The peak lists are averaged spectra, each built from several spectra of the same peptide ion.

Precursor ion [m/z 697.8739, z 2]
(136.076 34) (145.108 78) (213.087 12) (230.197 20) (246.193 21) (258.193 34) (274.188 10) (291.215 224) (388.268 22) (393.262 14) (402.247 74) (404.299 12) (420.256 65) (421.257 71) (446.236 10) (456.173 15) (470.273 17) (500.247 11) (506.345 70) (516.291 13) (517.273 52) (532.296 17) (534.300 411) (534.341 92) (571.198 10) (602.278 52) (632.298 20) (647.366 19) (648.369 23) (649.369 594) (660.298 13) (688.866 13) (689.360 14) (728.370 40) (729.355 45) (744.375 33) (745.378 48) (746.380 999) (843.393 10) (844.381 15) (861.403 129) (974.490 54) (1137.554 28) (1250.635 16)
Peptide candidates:
  [iTRAQ4plex]-LYIDPDNEK[iTRAQ4plex]	firm, 99%
Modified residues: an iTRAQ 4-plex tag on the N-terminus and an iTRAQ 4-plex tag on K9 | Calculated mass: 1393.7333 Da | Intensity explained: 91% | Bond coverage: 7 of 8 | Order not fixed by the main ion series: P5-D6
Labelled peaks:
- 136.076: Y immonium
- 145.108: cleaved tag
- 213.087: internal DP
- 230.197: a1
- 258.193: b1
- 274.188: y1-17
- 291.215: y1
- 393.262: a2
- 402.247: y2-18
- 420.256: y2
- 421.257: b2
- 456.173: internal PDNE
- 506.345: a3
- 516.291: y3-18
- 517.273: y3-17
- 534.300: y3
- 534.341: b3
- 632.298: y4-17
- 649.369: b4
- 688.866: precursor-18^2
- 689.360: precursor-17^2
- 728.370: y5-18
- 729.355: y5-17
- 746.380: y5
- 843.393: y6-18
- 844.381: y6-17
- 861.403: y6
- 974.490: y7
- 1137.554: y8

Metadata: In terms of species, the sample is from Plasmodium falciparum. MS/MS fragmentation: HCD.